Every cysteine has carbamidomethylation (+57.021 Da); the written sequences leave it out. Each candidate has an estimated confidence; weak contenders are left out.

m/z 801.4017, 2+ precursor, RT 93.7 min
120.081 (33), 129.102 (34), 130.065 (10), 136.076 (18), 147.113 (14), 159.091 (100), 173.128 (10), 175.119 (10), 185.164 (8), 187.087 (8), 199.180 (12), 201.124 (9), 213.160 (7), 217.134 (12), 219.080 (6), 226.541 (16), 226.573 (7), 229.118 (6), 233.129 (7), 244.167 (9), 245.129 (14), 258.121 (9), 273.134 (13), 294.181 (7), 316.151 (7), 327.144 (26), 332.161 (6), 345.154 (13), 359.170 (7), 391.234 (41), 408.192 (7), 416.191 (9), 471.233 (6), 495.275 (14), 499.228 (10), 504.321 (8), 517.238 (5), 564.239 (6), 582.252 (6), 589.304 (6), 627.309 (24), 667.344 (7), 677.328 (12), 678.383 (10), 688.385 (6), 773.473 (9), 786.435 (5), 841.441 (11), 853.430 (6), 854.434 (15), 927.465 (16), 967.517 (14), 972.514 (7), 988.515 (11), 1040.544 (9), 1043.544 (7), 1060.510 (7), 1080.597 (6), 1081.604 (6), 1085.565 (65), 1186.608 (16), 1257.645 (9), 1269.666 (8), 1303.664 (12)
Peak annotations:
  147.11 y1 +K
  294.18 y2 +F
  391.23 y3 +P
  504.32 y4 +L
  678.38 y6 +SS
  841.44 y7 +Y
  988.52 y8 +F
  1085.57 y9 +P
  1186.61 y10 +T
  1257.65 y11 +A
  345.15 b3 +GTW
  416.19 b4 +A
  517.24 b5 +T
  129.10 y1-H2O
  327.14 b3-H2O
  499.23 b5-H2O
  173.13 SL-CO internal
  201.12 SL internal
  217.13 PF-CO internal
  245.13 PF internal
  258.12 WA internal
  359.17 TWA internal
  408.19 PFY internal
  582.25 PFYSS internal
  120.08 F immonium
  136.08 Y immonium
  159.09 W immonium
Best hit: GTWATPFYSSLPFK (99%)
Elemental formula: C79H108N16O20 | Mass error: -2.3 ppm | Share of listed intensity explained: 60% | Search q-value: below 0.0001 | Protein match: Carbohydrate ABC transporter substrate-binding protein, CUT1 family (Ferpe_0815, H9UBN8) | Protein's organism: Fervidobacterium pennivorans | Specificity: one end was not made by the enzyme

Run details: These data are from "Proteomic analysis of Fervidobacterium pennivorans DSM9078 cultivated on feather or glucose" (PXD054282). Sample source (organism): Fervidobacterium pennivorans DSM 9078. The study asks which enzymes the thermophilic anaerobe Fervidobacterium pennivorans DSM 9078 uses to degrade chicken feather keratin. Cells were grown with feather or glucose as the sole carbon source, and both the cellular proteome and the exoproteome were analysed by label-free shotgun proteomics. Proteolysis: trypsin. Measured on Orbitrap Exploris 480.